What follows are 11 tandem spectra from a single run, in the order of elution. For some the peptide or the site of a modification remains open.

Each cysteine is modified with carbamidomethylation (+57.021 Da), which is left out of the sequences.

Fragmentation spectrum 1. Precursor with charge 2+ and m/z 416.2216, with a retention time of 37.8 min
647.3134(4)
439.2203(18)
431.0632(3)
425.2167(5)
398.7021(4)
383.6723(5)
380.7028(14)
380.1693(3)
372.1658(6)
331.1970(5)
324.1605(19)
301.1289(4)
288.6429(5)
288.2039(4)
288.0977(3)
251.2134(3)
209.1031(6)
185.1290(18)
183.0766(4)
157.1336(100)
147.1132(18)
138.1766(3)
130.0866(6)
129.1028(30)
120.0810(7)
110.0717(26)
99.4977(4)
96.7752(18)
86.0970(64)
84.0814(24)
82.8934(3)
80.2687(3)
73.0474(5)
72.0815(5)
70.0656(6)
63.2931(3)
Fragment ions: [(147.1132, "y1 +K"), (439.2203, "y3 +YE"), (288.6429, "y4++ +H"), (647.3134, "y5 +A"), (324.1605, "y5++"), (380.7028, "y6++ +I"), (185.1290, "b2 +AI"), (129.1028, "y1-H2O"), (130.0866, "y1-NH3"), (157.1336, "a2"), (209.1031, "internal AH"), (301.1289, "internal HY"), (372.1658, "internal AHY"), (84.0814, "imm(K-NH3)"), (86.0970, "imm(L/I)"), (110.0717, "imm(H)")]
Putative peptide: AIAHYEK, probability 95%
Monoisotopic mass: 830.4287 Da
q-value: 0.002
Organism: Escherichia coli
Precursor neutral mass: 830.429 Da

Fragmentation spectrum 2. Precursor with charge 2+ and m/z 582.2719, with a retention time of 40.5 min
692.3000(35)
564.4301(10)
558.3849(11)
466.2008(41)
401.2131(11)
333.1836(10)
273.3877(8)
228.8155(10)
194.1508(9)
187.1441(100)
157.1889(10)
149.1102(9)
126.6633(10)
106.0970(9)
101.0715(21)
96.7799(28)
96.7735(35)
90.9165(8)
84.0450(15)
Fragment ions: [(401.2131, "y3 +PER"), (692.3000, "y6 +GM[Oxidation]S"), (466.2008, "y8-H2O++"), (187.1441, "a2"), (84.0450, "imm(E-H2O)"), (101.0715, "imm(Q)")]
Putative peptide: TLQEGM[Oxidation]SPER, probability 60%
Precursor neutral mass: 1162.529 Da

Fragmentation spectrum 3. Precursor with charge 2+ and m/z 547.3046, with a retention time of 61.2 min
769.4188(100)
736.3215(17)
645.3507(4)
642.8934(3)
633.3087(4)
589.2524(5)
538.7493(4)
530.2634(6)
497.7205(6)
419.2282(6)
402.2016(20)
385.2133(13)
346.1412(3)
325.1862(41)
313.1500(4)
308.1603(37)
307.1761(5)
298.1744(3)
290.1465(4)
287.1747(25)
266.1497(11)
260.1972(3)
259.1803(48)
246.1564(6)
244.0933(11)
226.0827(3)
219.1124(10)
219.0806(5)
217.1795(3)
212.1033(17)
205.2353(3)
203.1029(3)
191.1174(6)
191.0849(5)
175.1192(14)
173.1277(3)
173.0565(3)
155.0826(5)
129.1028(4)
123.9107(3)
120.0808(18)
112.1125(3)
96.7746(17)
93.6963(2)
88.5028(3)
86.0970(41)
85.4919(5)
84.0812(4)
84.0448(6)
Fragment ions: [(175.1192, "y1 +R"), (246.1564, "y2 +A"), (769.4188, "y7"), (385.2133, "y7++"), (212.1033, "b2 +NP"), (325.1862, "b3 +I"), (307.1761, "b3-H2O"), (308.1603, "b3-NH3"), (298.1744, "internal PVT"), (84.0448, "imm(E-H2O)"), (86.0970, "imm(L/I)")]
Putative peptide: NPIPVTPEAR, probability 90%
Monoisotopic mass: 1092.5928 Da
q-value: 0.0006
Organism: Escherichia coli
Precursor neutral mass: 1092.595 Da

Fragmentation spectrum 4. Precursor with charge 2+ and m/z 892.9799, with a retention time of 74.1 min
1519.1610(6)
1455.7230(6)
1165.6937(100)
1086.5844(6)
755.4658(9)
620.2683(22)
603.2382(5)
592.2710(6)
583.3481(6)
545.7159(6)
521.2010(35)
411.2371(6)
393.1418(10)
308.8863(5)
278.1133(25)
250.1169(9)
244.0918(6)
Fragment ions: [(755.4658, "y7"), (1165.6937, "y11"), (583.3481, "y11++"), (278.1133, "b2 +NY"), (393.1418, "b3 +D"), (521.2010, "b4 +Q"), (620.2683, "b5 +V"), (603.2382, "b5-NH3"), (250.1169, "a2"), (592.2710, "a5"), (244.0918, "internal DQ"), (411.2371, "internal PANK")]
Putative peptide: NYDQVPANKPIVDAIK, probability 90%
Monoisotopic mass: 1783.9468 Da
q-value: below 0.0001
Precursor neutral mass: 1783.945 Da

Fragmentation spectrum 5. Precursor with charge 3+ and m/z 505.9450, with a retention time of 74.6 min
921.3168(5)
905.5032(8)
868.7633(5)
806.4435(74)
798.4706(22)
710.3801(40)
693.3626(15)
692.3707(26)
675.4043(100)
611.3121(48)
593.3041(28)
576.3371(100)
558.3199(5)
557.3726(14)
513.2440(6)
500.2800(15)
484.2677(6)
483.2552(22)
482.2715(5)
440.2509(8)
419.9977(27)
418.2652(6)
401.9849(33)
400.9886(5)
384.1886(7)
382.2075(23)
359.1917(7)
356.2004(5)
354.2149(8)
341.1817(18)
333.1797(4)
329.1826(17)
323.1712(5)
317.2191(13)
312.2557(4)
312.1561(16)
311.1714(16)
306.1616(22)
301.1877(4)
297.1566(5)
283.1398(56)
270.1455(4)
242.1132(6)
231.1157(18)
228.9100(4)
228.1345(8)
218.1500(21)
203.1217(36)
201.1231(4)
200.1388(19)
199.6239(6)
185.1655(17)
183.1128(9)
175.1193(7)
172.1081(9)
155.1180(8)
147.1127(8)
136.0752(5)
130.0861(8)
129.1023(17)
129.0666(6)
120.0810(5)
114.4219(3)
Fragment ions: [(147.1127, "y1 +K"), (218.1500, "y2 +A"), (317.2191, "y3 +V"), (418.2652, "y4 +T"), (576.3371, "y6 +AS"), (675.4043, "y7 +V"), (806.4435, "y8 +M"), (905.5032, "y9 +V"), (228.1345, "b2 +QV"), (329.1826, "b3 +T"), (483.2552, "b5 +PG"), (611.3121, "b6 +Q"), (710.3801, "b7 +V"), (129.1023, "y1-H2O"), (130.0861, "y1-NH3"), (201.1231, "y2-NH3"), (558.3199, "y6-H2O"), (311.1714, "b3-H2O"), (312.1561, "b3-NH3"), (593.3041, "b6-H2O"), (692.3707, "b7-H2O"), (693.3626, "b7-NH3"), (200.1388, "a2"), (301.1877, "a3"), (203.1217, "internal VM-CO"), (231.1157, "internal VM"), (283.1398, "internal PGQ"), (359.1917, "internal VAST"), (382.2075, "internal PGQV"), (384.1886, "internal TPGQ")]
Putative peptide: QVTPGQVMVASTVAK, probability 99%
Monoisotopic mass: 1514.8127 Da
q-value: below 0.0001
Organism: Escherichia coli
Precursor neutral mass: 1514.813 Da

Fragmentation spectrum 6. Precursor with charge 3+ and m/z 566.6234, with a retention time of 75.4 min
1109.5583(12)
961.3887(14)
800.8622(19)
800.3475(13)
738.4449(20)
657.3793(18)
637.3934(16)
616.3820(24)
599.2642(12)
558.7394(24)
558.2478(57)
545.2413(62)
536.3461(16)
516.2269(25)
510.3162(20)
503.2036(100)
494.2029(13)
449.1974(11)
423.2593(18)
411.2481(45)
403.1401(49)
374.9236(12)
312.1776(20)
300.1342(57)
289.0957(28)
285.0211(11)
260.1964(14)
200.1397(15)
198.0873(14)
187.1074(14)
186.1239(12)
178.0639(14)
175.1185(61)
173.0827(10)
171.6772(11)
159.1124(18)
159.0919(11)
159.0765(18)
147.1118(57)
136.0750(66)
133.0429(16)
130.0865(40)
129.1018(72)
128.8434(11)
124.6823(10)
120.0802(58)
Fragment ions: [(147.1118, "y1 +K"), (260.1964, "y2 +L"), (423.2593, "y3 +Y"), (536.3461, "y4 +L"), (637.3934, "y5 +T"), (738.4449, "y6 +T"), (289.0957, "b2 +CQ"), (403.1401, "b3 +N"), (516.2269, "b4 +I"), (129.1018, "y1-H2O"), (130.0865, "y1-NH3"), (599.2642, "b5-H2O"), (133.0429, "a1"), (136.0750, "imm(Y)")]
Putative peptide: CQNITAGTNTTLYLK, probability 99%
Monoisotopic mass: 1696.8454 Da
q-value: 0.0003
Organism: Escherichia coli
Precursor neutral mass: 1696.848 Da

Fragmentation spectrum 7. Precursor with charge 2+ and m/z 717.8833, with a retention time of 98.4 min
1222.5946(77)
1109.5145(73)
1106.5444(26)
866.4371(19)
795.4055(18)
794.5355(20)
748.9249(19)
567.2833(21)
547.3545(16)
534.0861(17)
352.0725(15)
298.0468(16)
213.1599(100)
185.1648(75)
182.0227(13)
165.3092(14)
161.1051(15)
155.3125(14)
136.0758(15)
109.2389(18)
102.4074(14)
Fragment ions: [(567.2833, "y5"), (795.4055, "y7 +LD"), (866.4371, "y8 +A"), (1109.5145, "y11 +GGE"), (1222.5946, "y12 +L"), (213.1599, "b2 +IV"), (185.1648, "a2")]
Putative peptide: IVLGGEALDGFTSR, probability 90%
Monoisotopic mass: 1433.7514 Da
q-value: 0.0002
Organism: Escherichia coli
Precursor neutral mass: 1433.752 Da

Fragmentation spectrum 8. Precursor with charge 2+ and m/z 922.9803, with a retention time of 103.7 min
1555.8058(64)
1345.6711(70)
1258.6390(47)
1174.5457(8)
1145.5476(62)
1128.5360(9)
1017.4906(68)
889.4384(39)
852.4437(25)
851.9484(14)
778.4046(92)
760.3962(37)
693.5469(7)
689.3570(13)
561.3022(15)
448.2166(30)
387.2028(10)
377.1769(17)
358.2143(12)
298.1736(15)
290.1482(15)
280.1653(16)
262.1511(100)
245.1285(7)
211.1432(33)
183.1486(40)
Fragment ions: [(262.1511, "y2 +SR"), (377.1769, "y3 +D"), (448.2166, "y4 +A"), (561.3022, "y5 +I"), (689.3570, "y6 +Q"), (760.3962, "y7 +A"), (889.4384, "y8 +E"), (1017.4906, "y9 +Q"), (1145.5476, "y10 +Q"), (1258.6390, "y11 +L"), (1345.6711, "y12 +S"), (1555.8058, "y14 +PL"), (778.4046, "y14++"), (851.9484, "y15++ +F"), (290.1482, "b3 +AAF"), (387.2028, "b4 +P"), (245.1285, "y2-NH3"), (1128.5360, "y10-NH3"), (183.1486, "internal PL-CO"), (211.1432, "internal PL"), (280.1653, "internal PLS-H2O"), (298.1736, "internal PLS"), (358.2143, "internal FPL"), (852.4437, "y15++ iso1")]
Putative peptide: AAFPLSLQQEAQIADSR, probability 99%
Monoisotopic mass: 1843.9428 Da
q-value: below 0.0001
Organism: Escherichia coli
Precursor neutral mass: 1843.946 Da

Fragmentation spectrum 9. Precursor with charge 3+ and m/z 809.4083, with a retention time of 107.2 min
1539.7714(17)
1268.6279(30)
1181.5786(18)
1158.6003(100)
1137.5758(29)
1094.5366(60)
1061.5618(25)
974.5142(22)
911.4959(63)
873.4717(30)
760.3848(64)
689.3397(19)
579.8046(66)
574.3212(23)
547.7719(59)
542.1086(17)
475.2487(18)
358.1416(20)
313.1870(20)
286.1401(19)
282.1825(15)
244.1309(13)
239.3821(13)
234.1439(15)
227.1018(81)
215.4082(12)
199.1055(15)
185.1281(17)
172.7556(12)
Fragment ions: [(475.2487, "y4"), (574.3212, "y5 +V"), (689.3397, "y6 +D"), (760.3848, "y7 +A"), (873.4717, "y8 +I"), (974.5142, "y9 +T"), (1061.5618, "y10 +S"), (1158.6003, "y11 +P"), (579.8046, "y11++"), (911.4959, "b9"), (1137.5758, "b11 +PE"), (1268.6279, "b12 +M"), (185.1281, "internal AI"), (227.1018, "internal EP"), (282.1825, "internal PAI"), (286.1401, "internal VGE"), (358.1416, "internal PEM")]
Putative peptide: SEKPAIVGEPEMPSTIADVAQEK, probability 90%
Monoisotopic mass: 2425.2047 Da
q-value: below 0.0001
Organism: Escherichia coli
Precursor neutral mass: 2425.203 Da

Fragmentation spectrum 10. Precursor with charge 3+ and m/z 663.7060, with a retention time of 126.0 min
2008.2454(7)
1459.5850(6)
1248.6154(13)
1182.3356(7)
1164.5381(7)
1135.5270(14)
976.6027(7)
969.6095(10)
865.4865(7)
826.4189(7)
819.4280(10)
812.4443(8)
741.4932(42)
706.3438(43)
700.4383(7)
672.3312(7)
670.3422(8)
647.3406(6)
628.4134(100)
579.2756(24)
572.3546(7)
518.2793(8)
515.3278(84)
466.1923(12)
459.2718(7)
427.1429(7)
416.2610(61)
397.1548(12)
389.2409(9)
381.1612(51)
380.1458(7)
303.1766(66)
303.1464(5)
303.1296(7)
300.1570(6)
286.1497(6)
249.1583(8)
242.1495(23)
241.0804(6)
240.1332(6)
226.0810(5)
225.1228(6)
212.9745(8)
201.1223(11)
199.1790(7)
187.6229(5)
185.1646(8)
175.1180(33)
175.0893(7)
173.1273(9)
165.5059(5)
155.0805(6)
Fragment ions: [(175.1180, "y1 +R"), (303.1766, "y3 +GA"), (416.2610, "y4 +L"), (515.3278, "y5 +V"), (628.4134, "y6 +I"), (741.4932, "y7 +L"), (969.6095, "y9 +DL"), (303.1296, "b3 +STN"), (466.1923, "b4 +Y"), (579.2756, "b5 +I"), (1135.5270, "b10"), (1248.6154, "b11 +L"), (286.1497, "y3-NH3"), (242.1495, "internal LQ"), (300.1570, "internal ADL")]
Putative peptide: STNYILQEADLLIVLGAR, probability 99%
Monoisotopic mass: 1988.0942 Da
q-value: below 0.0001
Organism: Escherichia coli
Precursor neutral mass: 1988.096 Da
Looks chimeric with: AMLQDIATLTGGTVISEEIGMELEK/4 at m/z 663.09, with y3 389.2409, y4 518.2793, y6 706.3438, y7 819.4280, y10 1164.5381

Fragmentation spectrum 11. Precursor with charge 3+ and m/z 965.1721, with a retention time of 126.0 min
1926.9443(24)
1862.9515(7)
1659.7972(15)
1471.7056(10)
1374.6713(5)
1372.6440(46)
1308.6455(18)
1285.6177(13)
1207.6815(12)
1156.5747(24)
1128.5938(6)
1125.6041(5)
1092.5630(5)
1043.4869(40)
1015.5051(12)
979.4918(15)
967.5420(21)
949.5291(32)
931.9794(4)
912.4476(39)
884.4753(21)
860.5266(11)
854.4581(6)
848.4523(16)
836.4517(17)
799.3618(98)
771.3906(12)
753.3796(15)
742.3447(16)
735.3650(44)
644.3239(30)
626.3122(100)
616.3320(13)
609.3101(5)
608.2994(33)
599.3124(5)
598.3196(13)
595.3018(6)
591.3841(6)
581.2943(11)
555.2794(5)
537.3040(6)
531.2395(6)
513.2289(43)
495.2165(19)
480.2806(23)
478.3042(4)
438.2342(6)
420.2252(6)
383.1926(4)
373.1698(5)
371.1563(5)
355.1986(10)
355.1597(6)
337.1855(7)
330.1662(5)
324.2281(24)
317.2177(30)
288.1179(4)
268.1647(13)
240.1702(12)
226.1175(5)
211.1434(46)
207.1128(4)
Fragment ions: [(317.2177, "y3 +GLK"), (480.2806, "y4 +Y"), (595.3018, "y5 +D"), (742.3447, "y6 +M[Oxidation]"), (799.3618, "y7 +G"), (912.4476, "y8 +L"), (1043.4869, "y9 +M"), (1156.5747, "y10 +L"), (1285.6177, "y11 +E"), (1372.6440, "y12 +S"), (1471.7056, "y13 +V"), (1659.7972, "y15 +ST"), (1926.9443, "y18 +PGI"), (373.1698, "b4"), (531.2395, "b6 +GT"), (644.3239, "b7 +I"), (854.4581, "b9 +PL"), (967.5420, "b10 +I"), (735.3650, "y7-CH4SO"), (848.4523, "y8-CH4SO"), (979.4918, "y9-CH4SO"), (1308.6455, "y12-CH4SO"), (1862.9515, "y18-CH4SO"), (226.1175, "b3-H2O"), (355.1597, "b4-H2O"), (513.2289, "b6-H2O"), (626.3122, "b7-H2O"), (836.4517, "b9-H2O"), (949.5291, "b10-H2O"), (616.3320, "a7"), (211.1434, "internal IP"), (268.1647, "internal IPG"), (288.1179, "internal TEG"), (324.2281, "internal IPL"), (330.1662, "internal SEL"), (355.1986, "internal PGIS"), (478.3042, "internal PLIPG"), (591.3841, "internal PLIPGI")]
Putative peptide: AATEGTIPLIPGISTVSELMLGM[Oxidation]DYGLK, probability 99%
Monoisotopic mass: 2892.4864 Da
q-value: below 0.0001
Organism: Escherichia coli
Precursor neutral mass: 2892.494 Da

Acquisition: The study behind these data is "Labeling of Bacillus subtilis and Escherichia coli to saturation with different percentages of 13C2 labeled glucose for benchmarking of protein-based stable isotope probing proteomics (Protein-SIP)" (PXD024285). Organisms in this study: Escherichia coli and Bacillus subtilis subsp. subtilis 6051-HGW. Benchmark for protein-based stable isotope probing: Escherichia coli and Bacillus subtilis pure cultures were grown to saturation labeling with glucose in which 0 to 10% was replaced by single-carbon labeled 13C2 glucose (eight levels, triplicate cultures). Proteomes were measured to test algorithms estimating 13C content of peptides. Cell pellets lysed in SDS/DTT buffer at 95 °C, FASP tryptic digestion; 400-800 ng peptides on C18 precolumn and 50 cm PepMap C18 column, 140 min gradient, Q Exactive Plus, MS1 resolution 70,000, data-dependent MS/MS. Experimental condition: strain: K12; material: cells; medium: M9 minimal medium with glucose; treatment: glucose-2-13C labeling; dose: 0% 13C2 glucose (natural abundance). The peptides result from digestion with trypsin. Instrument used: Q Exactive Plus. Fragmentation used: HCD.